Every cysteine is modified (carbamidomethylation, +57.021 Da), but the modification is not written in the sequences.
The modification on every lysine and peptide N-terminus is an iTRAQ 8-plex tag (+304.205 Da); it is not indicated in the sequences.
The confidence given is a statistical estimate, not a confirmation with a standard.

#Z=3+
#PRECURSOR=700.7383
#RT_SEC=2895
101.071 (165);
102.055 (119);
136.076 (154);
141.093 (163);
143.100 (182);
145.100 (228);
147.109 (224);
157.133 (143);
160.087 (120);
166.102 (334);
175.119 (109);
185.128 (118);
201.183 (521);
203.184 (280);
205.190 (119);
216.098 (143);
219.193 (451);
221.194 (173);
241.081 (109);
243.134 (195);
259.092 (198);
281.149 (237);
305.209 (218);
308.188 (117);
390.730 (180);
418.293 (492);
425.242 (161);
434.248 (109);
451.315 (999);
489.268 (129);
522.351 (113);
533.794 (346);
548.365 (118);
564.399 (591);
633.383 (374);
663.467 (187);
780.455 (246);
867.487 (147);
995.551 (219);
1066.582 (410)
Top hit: LSQFSQALEEVIK (secure, 99%)
PTMs: only the fixed ones | Theoretical neutral mass: 2099.2088 Da | Error: -7.5 ppm | Intensity explained: 43% | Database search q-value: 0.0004
Fragment ions: Imm-Q at 101.071, Imm-E at 102.055, cleaved tag at 305.209, b1 at 418.293, y1 at 451.315, y2 at 564.399, b3 at 633.383, y3 at 663.467, b4 at 780.455, b5 at 867.487, b6 at 995.551, b7 at 1066.582

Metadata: This one is from Microcystis aeruginosa. The study asks how phosphorus limitation changes the proteome of the bloom-forming cyanobacterium Microcystis aeruginosa FACHB-905 and its microcystin production. Cultures were grown for 7 days at 5.4, 0.054 or 0 mg/L phosphorus, and biological replicates were combined in one 8-plex iTRAQ experiment. The runs are the 15 SCX fractions of that single labelled mixture. Cells ground in liquid nitrogen, TCA/acetone precipitation, SDT lysis, FASP trypsin digestion, 8-plex iTRAQ labelling, pooled, SCX fractionation into 15 fractions, C18 nanoLC-MS/MS (60 min) on Q Exactive, positive mode, top-10 HCD. The protease here was trypsin. Which instrument and fragmentation? Q Exactive HF and HCD.